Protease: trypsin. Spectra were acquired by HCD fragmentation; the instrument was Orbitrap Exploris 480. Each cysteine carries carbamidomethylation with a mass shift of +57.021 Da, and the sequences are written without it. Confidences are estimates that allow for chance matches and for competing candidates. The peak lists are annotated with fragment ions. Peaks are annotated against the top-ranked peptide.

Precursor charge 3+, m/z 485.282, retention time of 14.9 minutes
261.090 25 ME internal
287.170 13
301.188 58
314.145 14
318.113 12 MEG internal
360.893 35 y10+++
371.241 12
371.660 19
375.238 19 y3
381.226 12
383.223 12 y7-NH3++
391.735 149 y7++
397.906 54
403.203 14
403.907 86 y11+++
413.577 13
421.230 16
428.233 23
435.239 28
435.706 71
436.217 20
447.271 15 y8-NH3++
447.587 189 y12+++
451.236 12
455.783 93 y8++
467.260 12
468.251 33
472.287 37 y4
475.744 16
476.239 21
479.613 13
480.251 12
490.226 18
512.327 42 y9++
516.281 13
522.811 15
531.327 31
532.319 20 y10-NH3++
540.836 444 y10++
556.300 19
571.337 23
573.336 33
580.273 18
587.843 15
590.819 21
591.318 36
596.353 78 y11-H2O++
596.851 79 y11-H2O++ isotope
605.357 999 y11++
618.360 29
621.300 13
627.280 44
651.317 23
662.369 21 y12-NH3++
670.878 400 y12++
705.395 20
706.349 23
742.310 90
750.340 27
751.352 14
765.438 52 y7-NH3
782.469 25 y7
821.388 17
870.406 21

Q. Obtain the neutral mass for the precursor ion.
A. Computed: 1452.824 Da. Method: (m/z − 1.00728) × 3.

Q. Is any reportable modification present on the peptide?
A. The answer is no.

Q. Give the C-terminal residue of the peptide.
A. R, that is, arginine.

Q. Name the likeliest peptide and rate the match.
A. LMEGLKPGRPVTR, probability 99%
Apparently also in the isolation window: HAELEATSSGVTVR, charge 3, m/z 486.25; its peaks: 531.327 y5 | 580.273 b5 | 618.360 y6 | 705.395 y7